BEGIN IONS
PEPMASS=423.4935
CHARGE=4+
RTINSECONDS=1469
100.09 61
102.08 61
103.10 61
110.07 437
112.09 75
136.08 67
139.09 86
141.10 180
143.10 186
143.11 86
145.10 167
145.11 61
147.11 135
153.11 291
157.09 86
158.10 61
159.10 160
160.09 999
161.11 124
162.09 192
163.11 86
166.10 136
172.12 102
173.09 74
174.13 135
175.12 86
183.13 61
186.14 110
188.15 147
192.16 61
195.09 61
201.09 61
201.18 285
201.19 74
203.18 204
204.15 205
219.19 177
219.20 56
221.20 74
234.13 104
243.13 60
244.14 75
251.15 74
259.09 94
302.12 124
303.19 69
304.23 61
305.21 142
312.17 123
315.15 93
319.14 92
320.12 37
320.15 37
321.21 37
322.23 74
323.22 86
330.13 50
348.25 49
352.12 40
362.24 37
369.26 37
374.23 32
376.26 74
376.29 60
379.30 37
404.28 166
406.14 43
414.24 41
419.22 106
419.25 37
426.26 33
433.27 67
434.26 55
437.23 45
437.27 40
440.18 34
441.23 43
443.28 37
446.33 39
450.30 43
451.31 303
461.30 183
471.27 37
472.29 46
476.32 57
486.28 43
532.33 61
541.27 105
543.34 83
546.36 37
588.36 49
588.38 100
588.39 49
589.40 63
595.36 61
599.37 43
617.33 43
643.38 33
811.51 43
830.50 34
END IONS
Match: [iTRAQ8plex]-VGAAEEELHK[iTRAQ8plex] (confidence 90%)
Modified residues: an iTRAQ 8-plex tag on the N-terminus and an iTRAQ 8-plex tag on K10
Molecular formula: C60[13C]14H123N19[15N]2O23
Mass error: -3.7 ppm
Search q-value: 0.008
Organism: Mus musculus
Measured neutral mass: 1689.945 Da
Stretches of unproven order: A4-E6, E7-L8
Ions assigned: y1 (451.31), y2 (588.38), y4 (830.50), b1 (404.28), b2 (461.30), b3 (532.33), y5-18^2+ (471.27), a1 (376.29), immonium H (110.07), intact tag (305.21)

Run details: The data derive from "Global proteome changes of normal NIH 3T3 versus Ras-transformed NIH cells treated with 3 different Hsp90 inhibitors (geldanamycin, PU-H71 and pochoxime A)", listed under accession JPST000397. This sample is of Mus musculus origin. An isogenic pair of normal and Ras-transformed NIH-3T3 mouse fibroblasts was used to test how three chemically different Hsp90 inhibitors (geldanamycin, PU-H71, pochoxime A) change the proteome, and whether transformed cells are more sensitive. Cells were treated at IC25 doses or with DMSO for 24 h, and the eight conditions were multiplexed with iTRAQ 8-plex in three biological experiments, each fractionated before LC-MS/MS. The protein sample was treated with trypsin for digestion. Recorded on TripleTOF 5600.